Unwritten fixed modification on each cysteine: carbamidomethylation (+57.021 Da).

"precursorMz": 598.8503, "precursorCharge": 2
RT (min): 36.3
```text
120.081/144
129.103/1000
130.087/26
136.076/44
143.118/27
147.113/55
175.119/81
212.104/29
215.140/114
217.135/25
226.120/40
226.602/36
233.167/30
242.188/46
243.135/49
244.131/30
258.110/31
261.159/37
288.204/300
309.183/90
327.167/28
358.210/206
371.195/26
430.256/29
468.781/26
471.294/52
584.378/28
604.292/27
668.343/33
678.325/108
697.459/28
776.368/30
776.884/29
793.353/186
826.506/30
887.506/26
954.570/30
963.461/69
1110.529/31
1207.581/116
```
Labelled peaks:
129.103 → y1-H2O
358.210 → y3
215.140 → a2
147.113 → y1
471.294 → y4
243.135 → b2
261.159 → y2
954.570 → y8
826.506 → y7
244.131 → y2-NH3
697.459 → y6
584.378 → y5
130.087 → y1-NH3
371.195 → b3
468.781 → y8-H2O²⁺
Proposed peptides:
1) LEQEILLPNK, 0.99
Elemental formula: C54H93N13O17
Monoisotopic mass: 1195.6812 Da
Precursor error: +4.0 ppm
Explained intensity: 52%
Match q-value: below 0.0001
Measured neutral mass: 1195.686 Da
Stretches of unproven order: L1-E2

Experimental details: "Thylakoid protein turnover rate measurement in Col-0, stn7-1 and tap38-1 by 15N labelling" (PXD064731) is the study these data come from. The specimen is from Arabidopsis thaliana. Sample conditions: strain: Col-0; genotype: wild type; treatment: 15N metabolic labelling. Digested with trypsin. MS2 spectra: HCD, acquired on Orbitrap Exploris 240.